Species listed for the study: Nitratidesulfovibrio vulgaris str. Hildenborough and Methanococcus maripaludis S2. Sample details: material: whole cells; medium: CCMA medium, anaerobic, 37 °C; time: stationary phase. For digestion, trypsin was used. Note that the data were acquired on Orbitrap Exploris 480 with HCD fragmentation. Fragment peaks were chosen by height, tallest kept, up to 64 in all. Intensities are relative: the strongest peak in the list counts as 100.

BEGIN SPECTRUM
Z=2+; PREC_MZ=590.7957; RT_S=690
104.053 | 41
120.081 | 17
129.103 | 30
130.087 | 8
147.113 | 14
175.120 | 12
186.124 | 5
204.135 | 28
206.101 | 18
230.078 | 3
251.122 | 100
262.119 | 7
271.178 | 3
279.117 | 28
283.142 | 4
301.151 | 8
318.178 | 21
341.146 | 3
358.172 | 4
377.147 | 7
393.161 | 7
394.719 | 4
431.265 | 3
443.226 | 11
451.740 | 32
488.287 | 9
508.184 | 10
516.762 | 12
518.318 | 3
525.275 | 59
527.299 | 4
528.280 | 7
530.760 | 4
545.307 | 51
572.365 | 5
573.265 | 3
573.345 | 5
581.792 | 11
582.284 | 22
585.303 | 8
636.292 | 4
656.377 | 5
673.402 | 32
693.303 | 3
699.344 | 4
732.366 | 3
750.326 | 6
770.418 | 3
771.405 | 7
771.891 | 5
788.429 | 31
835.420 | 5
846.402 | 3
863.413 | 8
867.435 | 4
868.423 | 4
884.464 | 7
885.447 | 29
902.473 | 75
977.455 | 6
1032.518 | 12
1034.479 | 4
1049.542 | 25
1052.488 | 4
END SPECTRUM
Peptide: MFNDKGGINGK [99%]
Molecular formula: C50H81N15O16S
Calculated mass: 1179.5706 Da
Mass error: +5.3 ppm
Bond coverage: 10 of 10
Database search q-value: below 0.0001
Protein: High-affinity branched chain amino acid ABC transporter, periplasmic branched chain amino acid-binding protein (DVU_0547, Q72EN0)
Residues: 57-67
Taxon: Nitratidesulfovibrio vulgaris
Residues the ladder does not order: none
Peak labels:
147.113: y1+ +K
204.135: y2+ +G
318.178: y3+ +N
431.265: y4+ +I
488.287: y5+ +G
545.307: y6+ +G
673.402: y7+ +K
788.429: y8+ +D
394.719: y8++
902.473: y9+ +N
451.740: y9++
1049.542: y10+ +F
525.275: y10++
279.117: b2+ +MF
393.161: b3+ +N
508.184: b4+ +D
693.303: b6+ +KG
750.326: b7+ +G
863.413: b8+ +I
977.455: b9+ +N
1034.479: b10+ +G
129.103: y1-H2O+
130.087: y1-NH3+
186.124: y2-H2O+
301.151: y3-NH3+
528.280: y6-NH3+
656.377: y7-NH3+
770.418: y8-H2O+
771.405: y8-NH3+
884.464: y9-H2O+
885.447: y9-NH3+
443.226: y9-NH3++
1032.518: y10-NH3+
516.762: y10-NH3++
251.122: a2+
835.420: a8+
581.792: prec-H2O++
582.284: prec-NH3++
230.078: int(ND)
262.119: int(FN)
358.172: int(NDK)
377.147: int(FND)
104.053: immonium M
120.081: immonium F